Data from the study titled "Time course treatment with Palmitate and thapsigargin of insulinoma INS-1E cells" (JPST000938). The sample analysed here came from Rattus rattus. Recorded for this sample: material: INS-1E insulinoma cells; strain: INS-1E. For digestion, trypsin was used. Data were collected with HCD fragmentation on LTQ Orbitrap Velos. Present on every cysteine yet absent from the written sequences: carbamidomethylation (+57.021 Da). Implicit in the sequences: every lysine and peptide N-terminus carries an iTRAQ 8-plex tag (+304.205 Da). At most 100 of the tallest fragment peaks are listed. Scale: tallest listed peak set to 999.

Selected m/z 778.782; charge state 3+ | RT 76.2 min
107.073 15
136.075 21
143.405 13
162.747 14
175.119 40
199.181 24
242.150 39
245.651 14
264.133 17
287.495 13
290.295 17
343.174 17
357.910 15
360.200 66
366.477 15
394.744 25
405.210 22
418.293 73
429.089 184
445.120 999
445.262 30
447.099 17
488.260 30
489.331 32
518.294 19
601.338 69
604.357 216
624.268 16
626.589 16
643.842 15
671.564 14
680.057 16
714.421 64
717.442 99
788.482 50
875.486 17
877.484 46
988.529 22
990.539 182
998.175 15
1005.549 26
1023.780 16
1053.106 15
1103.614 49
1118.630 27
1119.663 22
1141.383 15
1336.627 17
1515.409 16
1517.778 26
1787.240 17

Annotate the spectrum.
175.119 = y1+ +R, 360.200 = y4+ +GGA, 488.260 = y5+ +Q, 601.338 = y6+ +L, 714.421 = y7+ +L, 877.484 = y8+ +Y, 1005.549 = y9+ +Q, 1118.630 = y10+ +L, 418.293 = b1+ +L, 489.331 = b2+ +A, 604.357 = b3+ +D, 717.442 = b4+ +L, 788.482 = b5+ +A, 990.539 = b7+ +SD, 1103.614 = b8+ +L, 343.174 = y4-NH3+, 988.529 = y9-NH3+, 405.210 = int(LQY), 518.294 = int(LLQY), 136.075 = immonium Y

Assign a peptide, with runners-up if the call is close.
LADLASDLLLQYLLQGGAR - 0.99

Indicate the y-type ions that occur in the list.
y1, y4, y5, y6, y7, y8, y9 and y10.

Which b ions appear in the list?
b1, b2, b3, b4, b5, b7 and b8.